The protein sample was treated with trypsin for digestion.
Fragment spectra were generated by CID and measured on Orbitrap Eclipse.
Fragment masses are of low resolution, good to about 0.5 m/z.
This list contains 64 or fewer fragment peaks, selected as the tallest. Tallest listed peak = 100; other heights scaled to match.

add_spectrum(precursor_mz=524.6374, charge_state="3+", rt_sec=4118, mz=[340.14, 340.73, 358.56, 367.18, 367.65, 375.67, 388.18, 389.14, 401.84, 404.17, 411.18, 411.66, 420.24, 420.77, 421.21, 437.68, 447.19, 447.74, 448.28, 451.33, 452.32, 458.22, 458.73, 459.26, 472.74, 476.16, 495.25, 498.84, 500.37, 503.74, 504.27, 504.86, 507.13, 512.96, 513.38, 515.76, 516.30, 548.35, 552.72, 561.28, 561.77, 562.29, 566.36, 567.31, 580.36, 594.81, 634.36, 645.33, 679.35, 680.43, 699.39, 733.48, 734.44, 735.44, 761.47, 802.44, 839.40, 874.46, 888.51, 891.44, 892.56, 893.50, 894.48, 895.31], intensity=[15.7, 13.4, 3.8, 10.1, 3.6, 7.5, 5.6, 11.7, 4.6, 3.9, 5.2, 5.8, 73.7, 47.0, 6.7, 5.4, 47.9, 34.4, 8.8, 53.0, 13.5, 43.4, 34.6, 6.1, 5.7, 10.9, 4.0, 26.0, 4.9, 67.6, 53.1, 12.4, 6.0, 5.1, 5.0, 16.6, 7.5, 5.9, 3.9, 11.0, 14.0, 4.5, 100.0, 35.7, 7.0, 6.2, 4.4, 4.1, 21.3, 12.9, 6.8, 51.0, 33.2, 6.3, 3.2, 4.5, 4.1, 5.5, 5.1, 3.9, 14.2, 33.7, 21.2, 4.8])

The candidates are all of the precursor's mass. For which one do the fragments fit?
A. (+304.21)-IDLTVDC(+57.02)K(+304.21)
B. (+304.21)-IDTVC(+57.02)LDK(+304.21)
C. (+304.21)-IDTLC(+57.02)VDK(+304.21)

B: (+304.21)-IDTVC(+57.02)LDK(+304.21). Matched b and y ions per candidate: 1 for A, 9 for B and 3 for C.

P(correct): 0.99
Fragment annotation: 566.36 (y2) | 420.24 (y4²⁺) | 503.74 (b6²⁺) | 451.33 (y1) | 733.48 (b4) | 447.19 (b5²⁺) | 567.31 (y2+i) | 893.50 (b5) | 679.35 (y3) | 894.48 (b5+i) | 340.14 (y3²⁺) | 561.77 (b7²⁺) | 452.32 (y1+i) | 367.18 (b4²⁺) | 548.35 (y2-H2O) | 634.36 (b3) | 839.40 (y4)